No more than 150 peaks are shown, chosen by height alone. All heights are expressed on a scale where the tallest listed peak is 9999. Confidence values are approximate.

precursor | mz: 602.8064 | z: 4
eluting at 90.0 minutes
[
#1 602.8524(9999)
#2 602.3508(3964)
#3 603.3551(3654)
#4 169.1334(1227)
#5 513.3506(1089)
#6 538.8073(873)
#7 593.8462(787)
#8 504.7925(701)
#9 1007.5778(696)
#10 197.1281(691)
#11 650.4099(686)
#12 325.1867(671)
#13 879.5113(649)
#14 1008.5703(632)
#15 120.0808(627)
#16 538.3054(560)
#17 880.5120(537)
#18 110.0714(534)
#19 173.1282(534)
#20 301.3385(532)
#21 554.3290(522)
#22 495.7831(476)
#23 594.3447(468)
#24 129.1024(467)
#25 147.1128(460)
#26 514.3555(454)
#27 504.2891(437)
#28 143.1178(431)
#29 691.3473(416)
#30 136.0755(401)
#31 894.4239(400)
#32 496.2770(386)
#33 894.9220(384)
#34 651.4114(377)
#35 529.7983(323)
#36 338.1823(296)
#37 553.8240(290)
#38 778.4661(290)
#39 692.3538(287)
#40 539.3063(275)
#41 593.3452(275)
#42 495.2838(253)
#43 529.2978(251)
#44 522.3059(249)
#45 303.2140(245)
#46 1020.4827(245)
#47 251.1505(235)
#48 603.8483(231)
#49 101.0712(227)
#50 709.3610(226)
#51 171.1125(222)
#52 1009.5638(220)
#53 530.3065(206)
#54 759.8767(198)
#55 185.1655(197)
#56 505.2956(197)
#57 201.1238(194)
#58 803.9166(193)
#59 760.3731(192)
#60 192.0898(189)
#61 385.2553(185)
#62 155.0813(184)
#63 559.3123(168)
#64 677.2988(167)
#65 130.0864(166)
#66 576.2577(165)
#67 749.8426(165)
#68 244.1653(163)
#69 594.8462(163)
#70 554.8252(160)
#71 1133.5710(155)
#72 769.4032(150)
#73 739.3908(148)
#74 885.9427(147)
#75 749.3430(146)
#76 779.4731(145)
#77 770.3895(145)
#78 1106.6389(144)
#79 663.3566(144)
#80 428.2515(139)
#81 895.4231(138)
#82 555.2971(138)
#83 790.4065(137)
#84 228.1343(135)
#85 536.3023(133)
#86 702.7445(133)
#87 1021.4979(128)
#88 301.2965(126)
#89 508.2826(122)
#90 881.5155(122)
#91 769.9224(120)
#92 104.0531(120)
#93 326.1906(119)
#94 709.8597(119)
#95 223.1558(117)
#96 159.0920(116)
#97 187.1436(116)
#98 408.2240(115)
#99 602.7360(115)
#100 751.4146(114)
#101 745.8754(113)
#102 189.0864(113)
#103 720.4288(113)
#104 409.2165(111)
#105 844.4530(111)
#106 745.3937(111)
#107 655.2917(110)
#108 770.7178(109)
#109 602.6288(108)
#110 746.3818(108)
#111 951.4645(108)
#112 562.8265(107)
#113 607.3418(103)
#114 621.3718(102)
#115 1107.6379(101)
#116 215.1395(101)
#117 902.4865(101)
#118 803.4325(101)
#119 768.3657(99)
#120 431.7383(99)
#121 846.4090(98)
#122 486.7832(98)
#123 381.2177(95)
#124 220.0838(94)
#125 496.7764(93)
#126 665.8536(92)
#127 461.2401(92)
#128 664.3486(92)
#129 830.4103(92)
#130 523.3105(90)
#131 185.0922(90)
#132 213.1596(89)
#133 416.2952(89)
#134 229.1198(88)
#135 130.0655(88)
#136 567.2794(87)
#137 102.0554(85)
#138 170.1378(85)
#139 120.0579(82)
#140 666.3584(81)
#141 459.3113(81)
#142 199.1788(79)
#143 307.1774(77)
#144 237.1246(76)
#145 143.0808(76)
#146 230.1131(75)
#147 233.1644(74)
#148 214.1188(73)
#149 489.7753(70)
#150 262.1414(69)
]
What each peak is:
mz,ion
147.1128,y1 +K
461.2401,y4 +DQA
576.2577,y5 +D
677.2988,y6 +T
790.4065,y7 +L
1020.4827,y9 +TE
1133.5710,y10 +L
567.2794,y10++
894.4239,y16++
770.3895,y21+++
171.1125,b2 +VA
508.2826,b5 +SLH
621.3718,b6 +L
745.3937,b14++
129.1024,y1-H2O
130.0864,y1-NH3
201.1238,y2-NH3
143.1178,a2
101.0712,immonium Q
102.0554,immonium E
110.0714,immonium H
120.0808,immonium F
770.7178,y21+++ isotope
894.9220,y16++ isotope
895.4231,y16++ 2nd isotope
What it could be:
* VASLHLPSFDAHLTELTDDQAK (high)
Theoretical neutral mass: 2407.2020 Da
Precursor error: -2.3 ppm
Matched intensity: 11%
Precursor neutral mass: 2407.196 Da
Peptide ends: one end was not made by the enzyme

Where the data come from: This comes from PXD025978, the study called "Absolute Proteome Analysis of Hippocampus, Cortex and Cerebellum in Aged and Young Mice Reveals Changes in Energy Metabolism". Origin (species): Mus musculus. Experimental condition: strain: C57BL/10J; extract: SDS lysate, MED FASP LysC and trypsin digest. For digestion, trypsin was used. Measured on Q Exactive HF (HCD).